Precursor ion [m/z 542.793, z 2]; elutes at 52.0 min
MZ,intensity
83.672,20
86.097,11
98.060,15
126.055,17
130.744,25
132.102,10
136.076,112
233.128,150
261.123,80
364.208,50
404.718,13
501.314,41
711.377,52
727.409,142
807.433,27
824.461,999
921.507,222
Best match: YPPPEVRNI (confident)
Modifications: none
Monoisotopic mass: 1083.5713 Da
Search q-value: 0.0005
Protein: Splicing factor 3A subunit 1 (SF3A1, Q15459)
Residues: 44-52
Taxon: Homo sapiens
Precursor neutral mass: 1083.571 Da
Stretches of unproven order: P4-E5, V6-N8
Fragment assignments: 86.097 = imm. L/I, 132.102 = y(1)+, 136.076 = imm. Y, 233.128 = a(2)+, 261.123 = b(2)+, 364.208 = y(6)++, 501.314 = y(4)+, 727.409 = y(6)+, 807.433 = y(7)-NH3+, 824.461 = y(7)+, 921.507 = y(8)+

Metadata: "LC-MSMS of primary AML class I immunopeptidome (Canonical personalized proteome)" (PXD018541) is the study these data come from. Taxonomy: Homo sapiens. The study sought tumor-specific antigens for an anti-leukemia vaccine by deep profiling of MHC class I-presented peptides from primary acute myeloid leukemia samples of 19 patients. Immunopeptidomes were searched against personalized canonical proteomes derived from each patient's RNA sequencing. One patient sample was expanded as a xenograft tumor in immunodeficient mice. Sample conditions: material: leukemic blasts; clinical group: acute myeloid leukemia; extract: MHC class I peptides. Enzyme field: none; sample not digested. The instrument was Q Exactive HF.